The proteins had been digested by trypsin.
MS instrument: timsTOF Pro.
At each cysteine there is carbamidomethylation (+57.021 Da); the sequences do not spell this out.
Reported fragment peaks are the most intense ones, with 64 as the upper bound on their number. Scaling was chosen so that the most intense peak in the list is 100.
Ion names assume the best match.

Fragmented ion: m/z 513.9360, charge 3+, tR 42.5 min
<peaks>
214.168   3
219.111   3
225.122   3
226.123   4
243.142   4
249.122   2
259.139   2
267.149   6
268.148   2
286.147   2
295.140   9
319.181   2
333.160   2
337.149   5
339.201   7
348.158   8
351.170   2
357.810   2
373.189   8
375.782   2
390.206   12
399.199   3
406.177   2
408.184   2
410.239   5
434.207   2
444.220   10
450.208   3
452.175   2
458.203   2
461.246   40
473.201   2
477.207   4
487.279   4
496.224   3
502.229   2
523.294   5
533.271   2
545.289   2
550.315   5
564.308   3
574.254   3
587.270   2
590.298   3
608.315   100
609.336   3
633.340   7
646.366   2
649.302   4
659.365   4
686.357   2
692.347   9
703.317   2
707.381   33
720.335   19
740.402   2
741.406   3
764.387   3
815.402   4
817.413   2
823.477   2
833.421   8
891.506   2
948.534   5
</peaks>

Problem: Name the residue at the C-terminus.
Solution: Arginine (R)

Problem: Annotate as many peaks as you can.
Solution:
  608.315 y(5)
  461.246 y(4)
  707.381 y(6)
  720.335 b(7)
  390.206 y(3)
  444.220 y(4)-NH3
  295.140 b(2)
  348.158 int FEA
  833.421 b(8)
  373.189 y(3)-NH3
  339.201 int PGAL
  267.149 a(2)
  523.294 y(10)²⁺
  948.534 y(9)
  649.302 b(6)
  815.402 b(8)-H2O
  477.207 b(4)-H2O
  219.111 int FA
  590.298 y(5)-H2O
  259.139 y(2)-NH3
  891.506 y(8)
  406.177 b(3)-H2O

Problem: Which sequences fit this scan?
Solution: FFEAPGALVFANTR, 99%

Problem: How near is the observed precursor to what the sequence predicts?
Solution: Theoretical m/z 513.9367; mass error -1.3 ppm.